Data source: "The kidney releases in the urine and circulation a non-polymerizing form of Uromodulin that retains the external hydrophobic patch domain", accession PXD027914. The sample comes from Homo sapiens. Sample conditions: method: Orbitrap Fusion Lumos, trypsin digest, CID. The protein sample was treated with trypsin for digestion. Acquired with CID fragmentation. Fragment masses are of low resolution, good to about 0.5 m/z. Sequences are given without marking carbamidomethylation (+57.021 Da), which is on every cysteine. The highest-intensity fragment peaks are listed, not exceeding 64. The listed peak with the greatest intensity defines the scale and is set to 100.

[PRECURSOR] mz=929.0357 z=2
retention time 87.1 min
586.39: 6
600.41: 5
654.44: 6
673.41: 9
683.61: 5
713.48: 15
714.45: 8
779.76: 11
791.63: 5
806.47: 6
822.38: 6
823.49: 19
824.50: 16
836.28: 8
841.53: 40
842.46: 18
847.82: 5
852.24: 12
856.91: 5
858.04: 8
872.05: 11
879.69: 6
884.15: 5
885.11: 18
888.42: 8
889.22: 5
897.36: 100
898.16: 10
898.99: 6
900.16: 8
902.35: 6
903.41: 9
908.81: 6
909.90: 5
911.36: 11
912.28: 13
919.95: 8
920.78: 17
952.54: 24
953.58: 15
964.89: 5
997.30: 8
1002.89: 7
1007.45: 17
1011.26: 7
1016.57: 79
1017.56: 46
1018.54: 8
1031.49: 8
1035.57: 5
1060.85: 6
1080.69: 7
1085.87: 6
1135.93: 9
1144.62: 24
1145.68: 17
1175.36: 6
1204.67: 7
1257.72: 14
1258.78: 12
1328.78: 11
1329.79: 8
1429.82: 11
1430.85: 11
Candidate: VSLKTALQPM(+15.99)VSALNIR
ID confidence: 99%
PTMs: oxidation on M10
Calculated mass: 1856.0554 Da
Explained intensity: 45%
Bond coverage: 10 of 16
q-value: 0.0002
Protein: Uromodulin (UMOD, P07911)
Taxon: Homo sapiens
Precursor neutral mass: 1856.057 Da
Assigned peaks:
y5: 586.39
b6: 600.41
y6: 673.41
b7: 713.48
b7 M+1: 714.45
y14++: 779.76
b8-H2O: 823.49
y15++: 836.28
b8: 841.53
b8 M+1: 842.46
y16++: 879.69
y9: 1016.57
y9 M+1: 1017.56
y10: 1144.62
y10 M+1: 1145.68
y11: 1257.72
y11 M+1: 1258.78
y12: 1328.78
y12 M+1: 1329.79
y13: 1429.82
y13 M+1: 1430.85